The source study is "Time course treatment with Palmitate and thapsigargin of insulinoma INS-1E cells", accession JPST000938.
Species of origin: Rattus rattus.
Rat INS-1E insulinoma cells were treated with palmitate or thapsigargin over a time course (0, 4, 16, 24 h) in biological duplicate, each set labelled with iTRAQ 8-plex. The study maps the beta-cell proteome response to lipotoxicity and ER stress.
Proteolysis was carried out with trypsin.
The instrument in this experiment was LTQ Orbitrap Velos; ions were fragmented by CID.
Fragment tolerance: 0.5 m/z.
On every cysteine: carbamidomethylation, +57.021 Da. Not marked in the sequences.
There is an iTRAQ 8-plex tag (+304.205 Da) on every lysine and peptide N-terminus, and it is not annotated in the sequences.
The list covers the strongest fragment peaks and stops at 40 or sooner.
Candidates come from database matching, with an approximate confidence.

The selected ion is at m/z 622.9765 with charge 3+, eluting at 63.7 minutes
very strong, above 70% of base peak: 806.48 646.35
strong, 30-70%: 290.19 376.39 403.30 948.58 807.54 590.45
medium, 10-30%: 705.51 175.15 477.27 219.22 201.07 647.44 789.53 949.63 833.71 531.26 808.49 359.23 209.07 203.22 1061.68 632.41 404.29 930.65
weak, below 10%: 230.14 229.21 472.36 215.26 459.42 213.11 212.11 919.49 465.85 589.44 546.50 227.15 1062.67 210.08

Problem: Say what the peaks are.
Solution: 175.15 is y(1) +R | 290.19 is y(2) +D | 403.30 is y(3) +L | 531.26 is y(4) +Q | 646.35 is y(5) +D | 806.48 is y(6) +C | 919.49 is y(7) +L | 376.39 is b(1) +A | 477.27 is b(2) +T | 590.45 is b(3) +L | 705.51 is b(4) +D | 948.58 is b(6) +QD | 1061.68 is b(7) +L | 789.53 is b(11)(2+) | 459.42 is b(2)-H2O | 930.65 is b(6)-H2O | 465.85 is b(6)-H2O(2+) | 404.29 is y(3) 13C | 647.44 is y(5) 13C | 807.54 is y(6) 13C | 949.63 is b(6) 13C | 1062.67 is b(7) 13C

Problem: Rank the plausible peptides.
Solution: ATLDQDLCDQLDR - 99%

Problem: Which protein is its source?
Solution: Chromatin assembly factor 1 subunit A (Chaf1a, A0ABK0LHP5, Rattus norvegicus), residues 489 to 501.

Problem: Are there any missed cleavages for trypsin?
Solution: There are none.